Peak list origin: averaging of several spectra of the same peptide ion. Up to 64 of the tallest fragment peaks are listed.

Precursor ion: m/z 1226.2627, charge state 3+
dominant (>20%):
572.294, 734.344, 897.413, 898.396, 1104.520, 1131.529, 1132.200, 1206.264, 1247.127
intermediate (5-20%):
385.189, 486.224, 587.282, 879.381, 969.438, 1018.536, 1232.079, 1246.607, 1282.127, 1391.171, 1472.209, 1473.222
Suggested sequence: VWAETFYAMAENNVM[Oxidation]FEGILLKPSM[Oxidation]VTPGAEAK - unlikely, 30% or VWAETFYAM[Oxidation]AENNVMFEGILLKPSM[Oxidation]VTPGAEAK - unlikely, 15% or VWAETFYAM[Oxidation]AENNVM[Oxidation]FEGILLKPSMVTPGAEAK - unlikely, 15% or another sequence or form - possible, 40%
Fragment annotation, assuming the first:
486.22	b4+
572.29	y6+
587.28	b5+
734.34	b6+
879.38	b7-H2O+
897.41	b7+
1472.21	y27++

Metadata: Source organism: Zea mays. The experiment used CID for fragmentation.